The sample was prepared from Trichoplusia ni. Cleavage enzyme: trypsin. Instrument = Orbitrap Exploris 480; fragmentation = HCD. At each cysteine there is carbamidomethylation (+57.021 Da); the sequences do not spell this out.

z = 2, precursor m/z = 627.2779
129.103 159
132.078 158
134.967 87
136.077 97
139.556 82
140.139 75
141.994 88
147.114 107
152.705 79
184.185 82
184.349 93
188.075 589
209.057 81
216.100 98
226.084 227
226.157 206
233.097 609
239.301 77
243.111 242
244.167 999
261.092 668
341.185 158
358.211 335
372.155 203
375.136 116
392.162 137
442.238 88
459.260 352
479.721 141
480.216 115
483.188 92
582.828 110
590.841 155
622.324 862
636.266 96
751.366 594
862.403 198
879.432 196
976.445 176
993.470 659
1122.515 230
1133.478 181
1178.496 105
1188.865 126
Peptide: MENQEYTNPK
Match confidence: 99%
Elemental formula: C52H80N14O20S | Mass error: +1.5 ppm | Matched intensity: 71% | Bonds covered: 9 of 9 | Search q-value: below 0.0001 | Source protein: Glucose-induced degradation protein 8 homolog isoform X1 (LOC113502272, A0A7E5WFU8) | Residues: 187-196 | Order not fixed by the main ion series: none
Explained peaks:
- y1-H2O, 129.103
- imm(Y), 136.077
- y1, 147.114
- int TN, 216.100
- y2-H2O, 226.157
- a2, 233.097
- int NQ, 243.111
- y2, 244.167
- b2, 261.092
- y3-NH3, 341.185
- y3, 358.211
- int ENQ, 372.155
- b3, 375.136
- y4-NH3, 442.238
- y4, 459.260
- y5, 622.324
- y6, 751.366
- y7-NH3, 862.403
- y7, 879.432
- y8-NH3, 976.445
- y8, 993.470
- y9, 1122.515